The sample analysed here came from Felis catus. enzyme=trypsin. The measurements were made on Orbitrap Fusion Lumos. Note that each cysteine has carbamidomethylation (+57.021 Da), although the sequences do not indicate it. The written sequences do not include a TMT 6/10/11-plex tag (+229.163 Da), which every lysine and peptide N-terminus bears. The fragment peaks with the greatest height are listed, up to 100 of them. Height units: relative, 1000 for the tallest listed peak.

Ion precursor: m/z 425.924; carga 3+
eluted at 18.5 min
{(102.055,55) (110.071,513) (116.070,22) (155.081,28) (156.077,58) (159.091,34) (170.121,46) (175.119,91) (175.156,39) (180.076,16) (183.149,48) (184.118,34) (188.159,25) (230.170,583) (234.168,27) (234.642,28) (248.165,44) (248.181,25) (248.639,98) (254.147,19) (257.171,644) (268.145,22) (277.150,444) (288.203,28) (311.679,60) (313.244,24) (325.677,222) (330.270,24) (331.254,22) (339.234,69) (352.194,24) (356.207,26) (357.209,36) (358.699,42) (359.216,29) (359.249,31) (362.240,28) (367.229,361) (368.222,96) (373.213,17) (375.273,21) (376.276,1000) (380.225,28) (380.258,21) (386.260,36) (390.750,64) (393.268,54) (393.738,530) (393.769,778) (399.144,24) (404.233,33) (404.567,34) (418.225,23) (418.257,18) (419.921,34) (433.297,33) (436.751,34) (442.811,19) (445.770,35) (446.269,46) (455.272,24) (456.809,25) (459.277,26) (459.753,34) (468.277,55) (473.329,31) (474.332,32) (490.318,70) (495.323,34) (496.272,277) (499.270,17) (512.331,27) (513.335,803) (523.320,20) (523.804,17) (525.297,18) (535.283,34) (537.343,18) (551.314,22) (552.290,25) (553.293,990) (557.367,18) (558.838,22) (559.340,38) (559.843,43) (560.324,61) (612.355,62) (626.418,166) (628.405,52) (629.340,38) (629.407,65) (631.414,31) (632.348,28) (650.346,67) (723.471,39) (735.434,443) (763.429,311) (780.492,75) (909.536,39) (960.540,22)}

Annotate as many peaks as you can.
E immonium 102.055
H immonium 110.071
internal-GP 155.081
b1^2 184.118
tag ion 230.170
b2^2 248.639
y2^2 257.171
b3-18^2 268.145
b3^2 277.150
b4^2 325.677
a1 339.234
y1-17 359.249
y4^2 362.240
b1 367.229
b5-18^2 373.213
y1 376.276
y5^2 390.750
prec-18^3 419.921
y6-18^2 446.269
y6^2 455.272
a2 468.277
y2-18 495.323
b2 496.272
y2 513.335
a3 525.297
b3-18 535.283
b3 553.293
y3 626.418
b4 650.346
y4 723.471
a5 735.434
b5 763.429
y5 780.492
y6 909.536

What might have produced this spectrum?
HEGPLHK, 99%

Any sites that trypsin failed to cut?
No site was missed.

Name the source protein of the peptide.
Angiotensin-converting enzyme 2 (ACE2, Q56H28), residues 535 to 541; it is shared, with other genes numbering 1.

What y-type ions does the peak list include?
y1, y2, y3, y4, y5 and y6.